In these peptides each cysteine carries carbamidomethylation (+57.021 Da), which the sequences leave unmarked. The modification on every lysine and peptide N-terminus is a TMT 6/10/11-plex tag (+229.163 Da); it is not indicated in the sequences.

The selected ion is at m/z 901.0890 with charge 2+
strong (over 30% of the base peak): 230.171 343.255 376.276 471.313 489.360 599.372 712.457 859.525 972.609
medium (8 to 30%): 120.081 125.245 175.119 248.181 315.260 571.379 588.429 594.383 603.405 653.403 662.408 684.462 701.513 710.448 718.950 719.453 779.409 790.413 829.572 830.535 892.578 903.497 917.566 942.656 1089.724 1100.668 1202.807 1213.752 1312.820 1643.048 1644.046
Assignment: LQQLFIQLVLK (confident)
Modified residues: only the fixed ones
Bond coverage: 10 of 10
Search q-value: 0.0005
Observed mass: 1800.163 Da
Peak identities: 376.28 -> y(1), 489.36 -> y(2), 588.43 -> y(3), 701.51 -> y(4), 829.57 -> y(5), 942.66 -> y(6), 1089.72 -> y(7), 1202.81 -> y(8), 343.26 -> b(1), 471.31 -> b(2), 599.37 -> b(3), 712.46 -> b(4), 859.53 -> b(5), 972.61 -> b(6), 1100.67 -> b(7), 1213.75 -> b(8), 1312.82 -> b(9), 315.26 -> a(1), 571.38 -> a(3), 684.46 -> a(4), 892.58 -> precursor-17^2+, 120.08 -> imm F, 230.17 -> whole tag

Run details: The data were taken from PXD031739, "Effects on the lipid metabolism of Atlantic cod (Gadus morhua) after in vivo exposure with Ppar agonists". Species of origin: Gadus morhua. The sample: material: liver. Enzyme: trypsin. Fragmentation was carried out by HCD, with Q Exactive as the instrument.